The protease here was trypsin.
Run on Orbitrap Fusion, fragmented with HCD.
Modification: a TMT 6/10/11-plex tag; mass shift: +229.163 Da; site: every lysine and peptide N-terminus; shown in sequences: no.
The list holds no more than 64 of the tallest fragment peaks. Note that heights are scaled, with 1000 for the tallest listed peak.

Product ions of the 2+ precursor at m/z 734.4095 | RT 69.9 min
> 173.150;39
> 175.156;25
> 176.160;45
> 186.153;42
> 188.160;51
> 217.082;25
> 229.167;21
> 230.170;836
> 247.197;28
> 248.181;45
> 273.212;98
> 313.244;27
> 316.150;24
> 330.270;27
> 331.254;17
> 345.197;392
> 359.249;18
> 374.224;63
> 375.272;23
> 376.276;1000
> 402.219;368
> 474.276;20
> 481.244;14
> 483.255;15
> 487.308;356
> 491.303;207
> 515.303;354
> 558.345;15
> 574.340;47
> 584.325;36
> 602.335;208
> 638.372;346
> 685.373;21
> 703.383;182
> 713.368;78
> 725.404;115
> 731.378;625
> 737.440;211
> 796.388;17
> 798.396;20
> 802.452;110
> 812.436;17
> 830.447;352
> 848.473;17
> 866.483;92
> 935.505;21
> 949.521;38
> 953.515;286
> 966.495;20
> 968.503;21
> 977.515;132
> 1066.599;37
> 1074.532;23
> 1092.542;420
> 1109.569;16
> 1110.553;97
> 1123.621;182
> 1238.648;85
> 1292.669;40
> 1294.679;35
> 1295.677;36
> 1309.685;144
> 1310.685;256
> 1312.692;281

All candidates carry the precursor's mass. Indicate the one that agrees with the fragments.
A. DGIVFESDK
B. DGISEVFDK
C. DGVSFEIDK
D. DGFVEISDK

DGISEVFDK, labeled B.

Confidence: 99%
Peak identities: 217.082: int. SE; 230.170: cleaved tag; 316.150: int. SEV; 345.197: b1; 359.249: y1-17; 374.224: a2; 376.276: y1; 402.219: b2; 474.276: y2-17; 487.308: a3; 491.303: y2; 515.303: b3; 574.340: a4; 584.325: b4-18; 602.335: b4; 638.372: y3; 703.383: a5; 713.368: b5-18; 725.404: p-18(2+); 731.378: b5; 737.440: y4; 802.452: a6; 812.436: b6-18; 830.447: b6; 848.473: y5-18; 866.483: y5; 935.505: y6-18; 949.521: a7; 953.515: y6; 977.515: b7; 1066.599: y7; 1074.532: b8-18; 1092.542: b8; 1123.621: y8